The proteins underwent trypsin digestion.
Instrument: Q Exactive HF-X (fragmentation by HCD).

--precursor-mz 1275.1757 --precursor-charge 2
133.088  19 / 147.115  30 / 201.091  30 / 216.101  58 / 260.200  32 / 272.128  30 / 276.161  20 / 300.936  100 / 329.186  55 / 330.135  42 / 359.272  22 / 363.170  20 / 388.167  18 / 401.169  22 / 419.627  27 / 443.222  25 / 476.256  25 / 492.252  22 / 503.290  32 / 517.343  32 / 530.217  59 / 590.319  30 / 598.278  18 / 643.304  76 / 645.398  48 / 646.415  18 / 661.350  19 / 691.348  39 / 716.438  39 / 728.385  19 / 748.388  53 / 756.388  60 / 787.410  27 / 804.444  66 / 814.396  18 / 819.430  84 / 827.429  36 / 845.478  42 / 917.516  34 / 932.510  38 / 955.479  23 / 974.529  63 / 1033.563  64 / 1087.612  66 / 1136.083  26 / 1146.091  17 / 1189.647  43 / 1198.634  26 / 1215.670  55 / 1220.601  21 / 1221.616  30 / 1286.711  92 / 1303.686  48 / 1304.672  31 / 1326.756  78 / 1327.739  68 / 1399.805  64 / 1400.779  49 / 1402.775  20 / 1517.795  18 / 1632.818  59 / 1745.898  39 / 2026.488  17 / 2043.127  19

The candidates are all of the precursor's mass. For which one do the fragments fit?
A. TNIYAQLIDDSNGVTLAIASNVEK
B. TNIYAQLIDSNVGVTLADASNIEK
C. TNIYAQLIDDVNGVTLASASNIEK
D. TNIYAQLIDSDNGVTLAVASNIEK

The answer is C. Series b and y, matched ions: 10 for A, 12 for B, 19 for C and 12 for D.

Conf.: 99%
Annotated peaks:
y(8) 819.430
b(7) 804.444
y(10) 1033.563
y(16) 1632.818
b(2) 216.101
b(3) 329.186
y(7) 748.388
y(13) 1303.686
y(12) 1189.647
internal DDV 330.135
y(17) 1745.898
b(6) 691.348
y(9) 932.510
b(8) 917.516
y(4) 503.290
y(5) 590.319
y(1) 147.115
b(7)-NH3 787.410
internal IYAQ 476.256
b(4) 492.252
y(14) 1402.775
y(2) 276.161
internal YAQ 363.170
y(6) 661.350
y(15) 1517.795